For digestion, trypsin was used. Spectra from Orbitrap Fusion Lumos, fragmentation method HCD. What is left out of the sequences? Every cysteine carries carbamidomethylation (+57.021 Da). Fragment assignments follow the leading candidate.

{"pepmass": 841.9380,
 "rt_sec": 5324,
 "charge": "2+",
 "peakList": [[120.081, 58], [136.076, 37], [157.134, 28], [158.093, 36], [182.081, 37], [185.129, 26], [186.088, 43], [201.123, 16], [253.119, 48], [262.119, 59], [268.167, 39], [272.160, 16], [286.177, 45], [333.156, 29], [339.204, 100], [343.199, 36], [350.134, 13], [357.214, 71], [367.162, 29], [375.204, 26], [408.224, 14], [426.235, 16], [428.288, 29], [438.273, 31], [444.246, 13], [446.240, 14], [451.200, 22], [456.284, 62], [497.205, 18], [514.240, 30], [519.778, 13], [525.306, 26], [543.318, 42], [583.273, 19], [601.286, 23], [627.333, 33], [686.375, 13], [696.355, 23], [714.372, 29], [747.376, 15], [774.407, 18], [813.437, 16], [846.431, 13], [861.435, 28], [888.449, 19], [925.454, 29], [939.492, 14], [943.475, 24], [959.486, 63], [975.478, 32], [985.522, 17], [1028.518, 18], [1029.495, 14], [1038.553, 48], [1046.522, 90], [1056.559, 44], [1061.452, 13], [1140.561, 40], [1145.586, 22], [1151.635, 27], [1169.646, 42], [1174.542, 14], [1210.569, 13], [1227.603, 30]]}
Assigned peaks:
ion	m/z
immonium F	120.081
immonium Y	136.076
a2	157.134
internal NA-CO	158.093
y1	182.081
b2	185.129
internal NA	186.088
y2	253.119
internal FN	262.119
b3-H2O	268.167
internal TAV	272.160
b3	286.177
internal FNA	333.156
b4-H2O	339.204
y3-NH3	350.134
b4	357.214
y3	367.162
internal LFN	375.204
a5	428.288
b5-H2O	438.273
internal LFNA	446.240
b5	456.284
y4-NH3	497.205
b6-H2O	525.306
b6	543.318
internal PDSTLL	627.333
b10	943.475
b11-H2O	1038.553
b11	1056.559
y10	1140.561
b12-H2O	1151.635
b12	1169.646
y11-NH3	1210.569
y11	1227.603
Leading candidate: ALTAVSPDSTLLFNAY (very high, 99%)
Mods: none
Chemical formula: C77H119N17O25
Mass error: +3.1 ppm
Matched intensity: 64%
Cleavages seen: 11 of 15
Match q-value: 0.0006
Cleavage: one end was not made by the enzyme
Stretches of unproven order: A1-L2, P7-T10